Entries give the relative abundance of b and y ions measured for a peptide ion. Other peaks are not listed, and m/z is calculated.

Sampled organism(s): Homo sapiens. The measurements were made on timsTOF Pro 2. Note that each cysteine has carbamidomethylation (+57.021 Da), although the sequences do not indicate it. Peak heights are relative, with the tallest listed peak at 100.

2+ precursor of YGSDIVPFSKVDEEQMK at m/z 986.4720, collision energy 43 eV
406.2119	30	y3
423.1510	20	b4
536.2351	18	b5
635.3035	100	b6
664.2971	9	y5
779.3240	34	y6
878.3924	8	y7
1006.4874	8	y8
1337.6406	9	y11
1436.7090	8	y12
1437.6897	40	b13

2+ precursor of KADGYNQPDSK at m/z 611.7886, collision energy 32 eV
234.1448	37	y2
315.1663	36	b3
349.1718	38	y3
446.2245	100	y4
535.2511	39	b5
574.2831	32	y5
649.2940	18	b6
688.3260	22	y6
777.3526	49	b7
851.3893	19	y7
908.4108	50	y8
989.4323	31	b9
1023.4378	19	y9
1076.4644	46	b10
1094.4749	19	y10

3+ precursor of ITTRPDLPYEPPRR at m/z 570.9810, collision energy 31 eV
263.1664	79	y4^2
399.2294	96	b7^2
428.2728	46	y3
447.7558	39	b8^2
457.7458	61	y7^2
472.2878	24	b4
514.2878	88	y8^2
525.3256	100	y4
529.2875	24	b9^2
571.8013	43	y9^2
593.8088	49	b10^2
620.3276	50	y10^2
654.3682	23	y5
684.3675	47	b6
690.8615	12	b12^2
698.3782	57	y11^2
797.4516	9	b7
817.4315	13	y6
914.4843	32	y7
1057.5676	52	b9
1186.6102	25	b10

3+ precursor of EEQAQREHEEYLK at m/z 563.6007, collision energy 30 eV
259.0925	17	b2
423.2602	35	y3
458.1881	48	b4
504.7283	93	b8^2
552.2776	72	y8^2
552.3028	63	y4
569.2496	15	b9^2
586.2467	100	b5
616.3069	66	y9^2
633.7709	72	b10^2
651.8255	68	y10^2
681.3454	17	y5
715.8548	97	y11^2
818.4043	14	y6
1008.4493	15	b8

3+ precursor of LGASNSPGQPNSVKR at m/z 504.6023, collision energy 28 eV
350.7086	83	y6^2
443.2249	27	b5
443.2487	28	y8^2
489.3144	60	y4
491.7751	63	y9^2
535.2911	68	y10^2
603.3573	13	y5
699.8578	50	y14^2
700.4100	100	y6
885.4901	79	y8
982.5428	47	y9

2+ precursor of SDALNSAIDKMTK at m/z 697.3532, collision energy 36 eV
248.1605	51	y2
274.1034	100	b3
379.2010	13	y3
387.1874	12	b4
501.2303	23	b5
507.2959	57	y4
588.2624	17	b6
622.3229	28	y5
659.2995	10	b7
735.4069	32	y6
806.4440	27	y7
893.4761	40	y8
1007.5190	49	y9
1015.5055	15	b10
1120.6030	5	y10
1146.5459	6	b11
1191.6401	13	y11
1247.5936	22	b12

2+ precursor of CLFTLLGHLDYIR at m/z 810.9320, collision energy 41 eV
274.1220	65	b2
288.2030	27	y2
421.1904	36	b3
451.2664	41	y3
522.2381	41	b4
566.2933	21	y4
635.3221	72	b5
679.3774	16	y5
748.4062	19	b6
816.4363	42	y6
873.4577	100	y7
942.4866	5	b8
986.5418	82	y8
1055.5707	25	b9
1099.6259	15	y9
1170.5975	11	b10
1200.6736	13	y10
1347.7419	27	y11

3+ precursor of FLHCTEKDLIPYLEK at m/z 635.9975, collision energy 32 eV
276.1554	19	y2
325.1814	49	y5^2
389.2395	79	y3
398.2187	43	b3
516.2344	77	b8^2
552.3028	53	y4
558.2493	36	b4
572.7764	39	b9^2
629.3184	92	b10^2
649.3555	100	y5
659.2970	24	b5
677.8448	25	b11^2
754.8869	39	y12^2
762.4396	81	y6
788.3396	37	b6
823.4163	67	y13^2
875.5237	43	y7
879.9584	10	y14^2
916.4346	28	b7
990.5506	45	y8
1031.4615	9	b8
1144.5455	19	b9
1247.6882	50	y10
1257.6296	22	b10

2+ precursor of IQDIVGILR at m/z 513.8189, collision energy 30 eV
242.1499	10	b2
288.2030	14	y2
357.1768	45	b3
401.2871	19	y3
458.3085	100	y4
557.3770	49	y5
670.4610	34	y6
785.4880	54	y7
913.5466	11	y8

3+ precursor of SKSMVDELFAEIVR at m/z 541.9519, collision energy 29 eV
387.2714	16	y3
434.2068	94	b4
516.3140	100	y4
587.3511	63	y5
734.4196	47	y6
777.3447	32	b7

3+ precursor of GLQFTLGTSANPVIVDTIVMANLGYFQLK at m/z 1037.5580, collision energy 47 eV
642.3445	61	y11^2
755.4086	29	y6
982.5356	26	y8
1068.0822	58	y19^2
1187.6055	84	b12
1283.6816	100	y11
1399.7579	26	b14

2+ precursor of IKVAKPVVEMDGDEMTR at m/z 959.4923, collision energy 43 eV
407.2071	37	y3
536.2497	100	y4
540.3868	30	b5
1281.5449	16	y11
1378.5978	53	y12